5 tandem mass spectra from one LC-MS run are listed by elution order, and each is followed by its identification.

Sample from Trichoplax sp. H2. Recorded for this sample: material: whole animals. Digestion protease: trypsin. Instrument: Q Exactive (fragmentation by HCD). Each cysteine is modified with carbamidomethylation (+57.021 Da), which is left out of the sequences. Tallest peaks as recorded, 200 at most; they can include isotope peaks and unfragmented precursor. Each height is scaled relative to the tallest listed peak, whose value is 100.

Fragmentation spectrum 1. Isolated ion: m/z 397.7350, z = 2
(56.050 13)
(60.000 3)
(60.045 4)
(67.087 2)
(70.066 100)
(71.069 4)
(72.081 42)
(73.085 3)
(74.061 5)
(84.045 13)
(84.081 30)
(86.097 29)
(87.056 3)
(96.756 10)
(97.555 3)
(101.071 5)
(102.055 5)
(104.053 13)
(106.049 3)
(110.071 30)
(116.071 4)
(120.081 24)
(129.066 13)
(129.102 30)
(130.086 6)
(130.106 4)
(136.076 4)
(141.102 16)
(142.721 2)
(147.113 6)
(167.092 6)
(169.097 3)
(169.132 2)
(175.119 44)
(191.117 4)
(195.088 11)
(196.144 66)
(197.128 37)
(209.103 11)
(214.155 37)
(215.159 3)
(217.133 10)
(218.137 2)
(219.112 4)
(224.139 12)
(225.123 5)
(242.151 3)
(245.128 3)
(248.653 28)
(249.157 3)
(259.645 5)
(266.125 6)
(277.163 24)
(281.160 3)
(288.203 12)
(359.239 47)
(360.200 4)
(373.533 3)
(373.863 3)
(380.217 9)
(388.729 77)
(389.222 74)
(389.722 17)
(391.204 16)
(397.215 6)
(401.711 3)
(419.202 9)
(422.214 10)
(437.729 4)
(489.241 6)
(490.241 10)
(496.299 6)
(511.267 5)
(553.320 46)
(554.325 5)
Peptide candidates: {"QIGHALR": "95%"}
Peaks accounted for: 175.119 [y1]; 288.203 [y2]; 359.239 [y3]; 496.299 [y4]; 248.653 [y4^2]; 553.320 [y5]; 277.163 [y5^2]; 242.151 [b2]; 224.139 [b2-18]; 225.123 [b2-17]; 281.160 [b3-18]; 419.202 [b4-17]; 490.241 [b5-17]; 101.071 [a1]; 214.155 [a2]; 388.729 [precursor-18^2]; 389.222 [precursor-17^2]; 167.092 [GH-28 internal]; 195.088 [GH internal]; 209.103 [HA internal]; 266.125 [GHA internal]; 84.045 [imm. Q-17]; 86.097 [imm. L/I]; 110.071 [imm. H]; 215.159 [a2 13C]; 249.157 [y4^2 13C]; 389.722 [precursor-17^2 13C]; 554.325 [y5 13C]

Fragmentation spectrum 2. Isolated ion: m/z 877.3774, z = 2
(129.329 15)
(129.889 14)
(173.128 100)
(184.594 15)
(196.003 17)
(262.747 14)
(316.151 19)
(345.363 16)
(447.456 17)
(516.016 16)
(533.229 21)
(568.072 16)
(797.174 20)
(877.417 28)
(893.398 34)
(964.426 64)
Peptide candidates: {"TVDSNSGEASSSVNEDR": "90%"}
Peaks accounted for: 533.229 [y4]; 893.398 [y8]; 964.426 [y9]; 316.151 [b3]; 173.128 [a2]

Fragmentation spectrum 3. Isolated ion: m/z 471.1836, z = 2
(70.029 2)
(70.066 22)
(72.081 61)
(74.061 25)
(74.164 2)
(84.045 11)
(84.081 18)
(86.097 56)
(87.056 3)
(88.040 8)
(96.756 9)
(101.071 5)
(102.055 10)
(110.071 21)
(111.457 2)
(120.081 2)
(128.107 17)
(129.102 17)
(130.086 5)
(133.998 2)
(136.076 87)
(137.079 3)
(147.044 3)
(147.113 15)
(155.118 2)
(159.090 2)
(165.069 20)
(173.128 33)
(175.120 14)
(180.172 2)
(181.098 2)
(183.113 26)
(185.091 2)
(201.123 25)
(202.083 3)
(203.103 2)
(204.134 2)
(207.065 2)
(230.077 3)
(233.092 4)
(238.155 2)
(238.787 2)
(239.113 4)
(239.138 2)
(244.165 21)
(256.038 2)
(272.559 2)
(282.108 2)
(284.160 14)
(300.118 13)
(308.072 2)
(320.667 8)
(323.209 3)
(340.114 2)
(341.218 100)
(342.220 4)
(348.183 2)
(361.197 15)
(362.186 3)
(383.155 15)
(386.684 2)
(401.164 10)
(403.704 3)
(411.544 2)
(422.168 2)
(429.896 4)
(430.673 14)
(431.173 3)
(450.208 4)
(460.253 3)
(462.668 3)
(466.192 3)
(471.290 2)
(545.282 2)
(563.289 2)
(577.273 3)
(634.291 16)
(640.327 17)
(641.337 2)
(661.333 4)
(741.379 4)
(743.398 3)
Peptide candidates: {"M(ox)CGSEWR": "90%"}
Peaks accounted for: 175.120 [y1]; 361.197 [y2]; 577.273 [y4]; 634.291 [y5]; 308.072 [b2]; 462.668 [precursor-17^2]; 84.045 [imm. E-18]; 102.055 [imm. E]; 159.090 [imm. W]

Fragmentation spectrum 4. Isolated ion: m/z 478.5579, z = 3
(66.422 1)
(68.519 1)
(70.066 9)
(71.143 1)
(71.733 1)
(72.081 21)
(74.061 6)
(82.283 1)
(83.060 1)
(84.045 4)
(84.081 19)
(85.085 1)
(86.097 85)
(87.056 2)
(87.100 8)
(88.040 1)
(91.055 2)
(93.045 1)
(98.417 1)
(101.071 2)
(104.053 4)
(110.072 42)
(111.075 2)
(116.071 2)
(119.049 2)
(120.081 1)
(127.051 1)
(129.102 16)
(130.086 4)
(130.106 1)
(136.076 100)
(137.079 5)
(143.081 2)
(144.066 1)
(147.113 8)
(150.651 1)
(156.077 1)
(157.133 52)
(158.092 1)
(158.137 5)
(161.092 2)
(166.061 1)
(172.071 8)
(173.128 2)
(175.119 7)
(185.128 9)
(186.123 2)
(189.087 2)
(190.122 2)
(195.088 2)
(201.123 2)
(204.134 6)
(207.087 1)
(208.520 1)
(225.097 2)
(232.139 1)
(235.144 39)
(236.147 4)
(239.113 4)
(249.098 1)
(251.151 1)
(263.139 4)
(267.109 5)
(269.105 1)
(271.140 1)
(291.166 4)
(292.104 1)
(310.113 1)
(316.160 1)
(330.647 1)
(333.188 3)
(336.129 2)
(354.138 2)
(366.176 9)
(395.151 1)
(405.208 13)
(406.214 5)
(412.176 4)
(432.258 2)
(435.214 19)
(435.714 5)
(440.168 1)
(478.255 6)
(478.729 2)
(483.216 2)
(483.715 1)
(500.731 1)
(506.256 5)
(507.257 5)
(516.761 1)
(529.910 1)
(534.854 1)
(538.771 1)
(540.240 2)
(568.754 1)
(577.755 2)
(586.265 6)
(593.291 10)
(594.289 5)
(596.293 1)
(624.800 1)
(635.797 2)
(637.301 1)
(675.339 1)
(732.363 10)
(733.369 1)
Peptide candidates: {"YVGNMHGNEVTGR": "99%"}
Peaks accounted for: 175.119 [y1]; 232.139 [y2]; 333.188 [y3]; 432.258 [y4]; 675.339 [y6]; 732.363 [y7]; 435.214 [y8^2]; 500.731 [y9^2]; 586.265 [y11^2]; 635.797 [y12^2]; 263.139 [b2]; 158.092 [y1-17]; 316.160 [y3-17]; 577.755 [y11-17^2]; 235.144 [a2]; 172.071 [GN internal]; 173.128 [VT-28 internal]; 195.088 [HG internal]; 201.123 [VT internal]; 269.105 [MH internal]; 271.140 [VGN internal]; 440.168 [GNMH internal]; 72.081 [imm. V]; 74.061 [imm. T]; 84.045 [imm. E-18]; 87.056 [imm. N]; 104.053 [imm. M]; 110.072 [imm. H]; 136.076 [imm. Y]; 111.075 [imm. H 13C]; 137.079 [imm. Y 13C]; 236.147 [a2 13C]; 435.714 [y8^2 13C]; 733.369 [y7 13C]
Likely also present: ALDTHSTISTGGSGK (3+, m/z 477.91): 147.113 [y1]; 185.128 [b2]; 204.134 [y2]; 291.166 [y3]; 405.208 [y5]; 506.256 [y6]; 593.291 [y7]

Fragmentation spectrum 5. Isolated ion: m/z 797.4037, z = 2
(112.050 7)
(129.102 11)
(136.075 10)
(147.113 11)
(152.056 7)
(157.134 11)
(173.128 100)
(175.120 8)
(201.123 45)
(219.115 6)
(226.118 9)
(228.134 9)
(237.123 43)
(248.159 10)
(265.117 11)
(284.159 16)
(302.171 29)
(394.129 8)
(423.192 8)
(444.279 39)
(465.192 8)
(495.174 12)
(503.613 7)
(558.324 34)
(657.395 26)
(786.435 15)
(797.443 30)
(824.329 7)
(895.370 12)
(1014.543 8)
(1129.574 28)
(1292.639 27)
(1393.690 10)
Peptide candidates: {"SITYDDIEVNPVTK": "99%"}
Peaks accounted for: 147.113 [y1]; 248.159 [y2]; 444.279 [y4]; 558.324 [y5]; 657.395 [y6]; 786.435 [y7]; 1014.543 [y9]; 1129.574 [y10]; 1292.639 [y11]; 1393.690 [y12]; 201.123 [b2]; 302.171 [b3]; 129.102 [y1-18]; 284.159 [b3-18]; 173.128 [a2]; 237.123 [TY-28 internal]; 265.117 [TY internal]; 495.174 [TYDD internal]; 136.075 [imm. Y]